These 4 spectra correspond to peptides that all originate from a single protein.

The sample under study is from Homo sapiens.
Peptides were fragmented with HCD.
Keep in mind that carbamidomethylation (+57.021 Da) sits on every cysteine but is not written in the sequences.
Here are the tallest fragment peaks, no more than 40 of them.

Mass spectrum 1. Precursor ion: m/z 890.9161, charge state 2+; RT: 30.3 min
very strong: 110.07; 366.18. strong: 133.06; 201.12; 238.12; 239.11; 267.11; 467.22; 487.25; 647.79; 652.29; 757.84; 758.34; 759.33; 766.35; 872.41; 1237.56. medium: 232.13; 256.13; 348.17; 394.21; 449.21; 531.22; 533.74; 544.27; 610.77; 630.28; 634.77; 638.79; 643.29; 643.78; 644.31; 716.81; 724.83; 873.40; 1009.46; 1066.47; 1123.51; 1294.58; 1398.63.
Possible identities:
* VEHTYELHNNGPGTVN [99%]
Peak assignments: {"imm H": 110.07, "y1": 133.06, "a2": 201.12, "y2": 232.13, "internal-PGT-18": 238.12, "internal-HT": 239.11, "internal-PGT": 256.13, "internal-EH": 267.11, "b3-18": 348.17, "b3": 366.18, "b4-18": 449.21, "b4": 467.22, "y5": 487.25, "internal-EHTY": 531.22, "y6": 544.27, "b10-17^2": 610.77, "b5": 630.28, "b11-18^2": 638.79, "b11^2": 647.79, "b13^2": 724.83, "b6": 759.33, "b14-18^2": 766.35, "b7": 872.41, "b8": 1009.46, "b9": 1123.51, "b10": 1237.56, "b11": 1294.58, "y13-17": 1398.63}

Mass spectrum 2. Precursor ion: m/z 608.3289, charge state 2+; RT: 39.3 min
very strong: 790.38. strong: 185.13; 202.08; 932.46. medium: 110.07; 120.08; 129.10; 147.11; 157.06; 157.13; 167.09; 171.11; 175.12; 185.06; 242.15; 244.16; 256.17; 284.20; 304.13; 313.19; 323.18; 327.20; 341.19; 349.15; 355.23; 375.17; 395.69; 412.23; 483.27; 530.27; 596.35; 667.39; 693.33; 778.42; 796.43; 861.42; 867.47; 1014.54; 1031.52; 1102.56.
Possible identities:
* IAVAAPYGGPSGR [99%]
Peak assignments: {"a2": 157.13, "internal-AV": 171.11, "y1": 175.12, "b2": 185.13, "internal-AVA": 242.15, "b3": 284.20, "internal-AVAA": 313.19, "b4": 355.23, "internal-PYGG": 375.17, "y8^2": 395.69, "y6": 530.27, "y7": 693.33, "y8": 790.38, "y9": 861.42, "y10": 932.46, "y11": 1031.52, "y12": 1102.56}

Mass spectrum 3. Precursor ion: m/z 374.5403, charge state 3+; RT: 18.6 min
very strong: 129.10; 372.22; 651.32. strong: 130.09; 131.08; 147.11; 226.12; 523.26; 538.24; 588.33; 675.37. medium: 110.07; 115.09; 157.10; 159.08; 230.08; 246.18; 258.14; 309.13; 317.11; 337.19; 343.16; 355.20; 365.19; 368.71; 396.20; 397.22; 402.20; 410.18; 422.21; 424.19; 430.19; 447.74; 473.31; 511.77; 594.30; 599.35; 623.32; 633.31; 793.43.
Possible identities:
* VGATGHNIPQK [99%]
Peak assignments: {"imm H": 110.07, "a2": 129.10, "y1-17": 130.09, "internal-TG-28": 131.08, "y1": 147.11, "b2": 157.10, "internal-TG": 159.08, "internal-PQ": 226.12, "y2-17": 258.14, "internal-GHN": 309.13, "y3-17": 355.20, "internal-HNI": 365.19, "y6^2": 368.71, "y3": 372.22, "y7^2": 397.22, "internal-TGHN": 410.18, "internal-GHNI": 422.21, "y8^2": 447.74, "y10^2": 511.77, "b6": 523.26, "y5": 599.35, "y7": 793.43}

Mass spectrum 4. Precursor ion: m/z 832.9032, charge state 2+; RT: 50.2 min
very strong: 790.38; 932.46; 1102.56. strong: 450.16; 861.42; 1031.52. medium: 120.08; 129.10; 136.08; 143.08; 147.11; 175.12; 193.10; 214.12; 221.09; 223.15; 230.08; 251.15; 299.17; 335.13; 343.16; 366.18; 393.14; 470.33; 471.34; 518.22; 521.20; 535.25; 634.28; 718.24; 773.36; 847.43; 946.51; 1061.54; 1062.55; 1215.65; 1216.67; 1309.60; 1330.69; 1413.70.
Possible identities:
* GYNDIAVAAPYGGPSGR [99%]
Peak assignments: {"imm Y": 136.08, "internal-AA": 143.08, "y1": 175.12, "a2": 193.10, "b2": 221.09, "internal-ND": 230.08, "b3": 335.13, "internal-NDI": 343.16, "internal-YND": 393.14, "b4": 450.16, "b6": 634.28, "y8-17": 773.36, "y8": 790.38, "y9": 861.42, "y10": 932.46, "y11": 1031.52, "y12": 1102.56, "y13": 1215.65}

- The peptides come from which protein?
  Integrin alpha-IIb (ITGA2B, P08514).

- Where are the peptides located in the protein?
  GYNDIAVAAPYGGPSGR (401-417), IAVAAPYGGPSGR (405-417), VGATGHNIPQK (522-532), VEHTYELHNNGPGTVN (811-826).

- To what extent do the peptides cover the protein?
  Coverage 4% (44/1039 residues).